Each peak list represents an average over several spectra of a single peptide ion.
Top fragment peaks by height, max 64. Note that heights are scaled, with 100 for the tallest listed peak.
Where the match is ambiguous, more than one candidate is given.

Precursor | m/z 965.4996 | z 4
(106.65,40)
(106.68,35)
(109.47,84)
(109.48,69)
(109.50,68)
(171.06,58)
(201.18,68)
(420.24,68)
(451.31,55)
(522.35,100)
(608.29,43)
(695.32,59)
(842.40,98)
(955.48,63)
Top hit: [iTRAQ8plex]-DGMSFLASC[Carbamidomethyl]QNLVPRPWVIDDLENFQAK[iTRAQ8plex], 90%
Elemental formula: C158[13C]14H268N44[15N]2O50S2 | From protein: Damage-control phosphatase At2g17340 (At2g17340, Q949P3) | Organism: Arabidopsis thaliana | Residues the ladder does not order: G2-M3, A7-Q26
Fragment matches:
- 420.24: b1+
- 451.31: y1+
- 522.35: y2+
- 608.29: b3+
- 695.32: b4+
- 842.40: b5+
- 955.48: b6+

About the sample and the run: The specimen is from Arabidopsis thaliana. Method used for fragmentation: HCD.